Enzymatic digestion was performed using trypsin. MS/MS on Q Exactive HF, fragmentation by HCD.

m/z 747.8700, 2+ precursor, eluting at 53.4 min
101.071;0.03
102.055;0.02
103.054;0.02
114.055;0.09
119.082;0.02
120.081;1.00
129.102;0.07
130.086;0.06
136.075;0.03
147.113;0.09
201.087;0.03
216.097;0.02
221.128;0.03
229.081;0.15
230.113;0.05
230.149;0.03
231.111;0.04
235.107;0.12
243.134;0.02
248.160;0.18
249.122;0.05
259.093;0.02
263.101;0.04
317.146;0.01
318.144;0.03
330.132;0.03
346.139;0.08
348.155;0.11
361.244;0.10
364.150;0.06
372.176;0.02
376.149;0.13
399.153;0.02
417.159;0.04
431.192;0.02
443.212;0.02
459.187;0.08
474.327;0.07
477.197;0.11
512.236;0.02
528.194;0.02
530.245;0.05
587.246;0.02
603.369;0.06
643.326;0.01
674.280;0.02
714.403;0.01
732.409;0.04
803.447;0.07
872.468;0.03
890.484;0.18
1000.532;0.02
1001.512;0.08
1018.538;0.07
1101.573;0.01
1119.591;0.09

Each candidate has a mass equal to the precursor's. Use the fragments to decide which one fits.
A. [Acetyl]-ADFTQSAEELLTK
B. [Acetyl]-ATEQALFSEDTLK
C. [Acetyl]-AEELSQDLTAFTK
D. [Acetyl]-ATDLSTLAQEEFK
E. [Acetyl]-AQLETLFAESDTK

Option: A; peptide: [Acetyl]-ADFTQSAEELLTK. Count the b and y ions that match: 14 for A, 3 for B, 3 for C, 5 for D and 3 for E.

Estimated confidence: 99%
Peak annotations: 147.11 = y(1) | 248.16 = y(2) | 361.24 = y(3) | 474.33 = y(4) | 603.37 = y(5) | 732.41 = y(6) | 803.45 = y(7) | 890.48 = y(8) | 1018.54 = y(9) | 1119.59 = y(10) | 114.06 = b(1) | 229.08 = b(2) | 376.15 = b(3) | 477.20 = b(4) | 129.10 = y(1)-H2O | 130.09 = y(1)-NH3 | 230.15 = y(2)-H2O | 714.40 = y(6)-H2O | 872.47 = y(8)-H2O | 1000.53 = y(9)-H2O | 1001.51 = y(9)-NH3 | 1101.57 = y(10)-H2O | 459.19 = b(4)-H2O | 587.25 = b(5)-H2O | 674.28 = b(6)-H2O | 201.09 = a(2) | 348.16 = a(3) | 216.10 = internal QS | 221.13 = internal FT-CO | 230.11 = internal TQ | 231.11 = internal FT-H2O | 235.11 = internal DF-CO | 243.13 = internal EL | 249.12 = internal FT | 259.09 = internal EE | 263.10 = internal DF | 317.15 = internal TQS | 346.14 = internal DFT-H2O | 364.15 = internal DFT | 372.18 = internal EEL | 417.16 = internal SAEE | 443.21 = internal AEEL | 101.07 = imm. Q | 102.06 = imm. E | 120.08 = imm. F